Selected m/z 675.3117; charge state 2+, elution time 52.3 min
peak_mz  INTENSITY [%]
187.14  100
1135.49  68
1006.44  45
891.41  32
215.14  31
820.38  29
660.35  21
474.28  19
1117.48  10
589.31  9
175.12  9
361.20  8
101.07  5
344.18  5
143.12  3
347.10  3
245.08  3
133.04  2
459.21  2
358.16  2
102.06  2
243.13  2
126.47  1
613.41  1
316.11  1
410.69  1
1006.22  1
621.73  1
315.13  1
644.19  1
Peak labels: 175.12 y1 +R, 361.20 y2 +W, 474.28 y3 +L, 589.31 y4 +D, 660.35 y5 +A, 820.38 y6 +C(+57.02), 410.69 y6++, 891.41 y7 +A, 1006.44 y8 +D, 1135.49 y9 +E, 215.14 b2 +TL, 459.21 b4 +ED, 1117.48 y9-H2O, 187.14 a2, 243.13 internal LE, 245.08 internal ED, 316.11 internal EDA, 347.10 internal DAC(+57.02), 358.16 internal LED, 102.06 immonium E, 133.04 immonium C(cam)
ID: TLEDAC(+57.02)ADLWR
Reliability: 0.99
PTMs: carbamidomethylation on C6
Formula: C57H88N16O20S
Calculated mass: 1348.6082 Da
Precursor error: +0.5 ppm
Share of listed intensity explained: 95%
Backbone bonds with an ion: 9 of 10
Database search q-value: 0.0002
Measured neutral mass: 1348.609 Da
Termini: one end was not made by the enzyme

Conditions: Sample species: Sordaria macrospora. Conditions of this sample: strain: R19027 (wild type); genotype: wild type; genome: PRJNA391581; material: mycelium; time: 7 days; medium: BMM liquid medium; method: trypsin digestion, pH 8. The protease here was trypsin.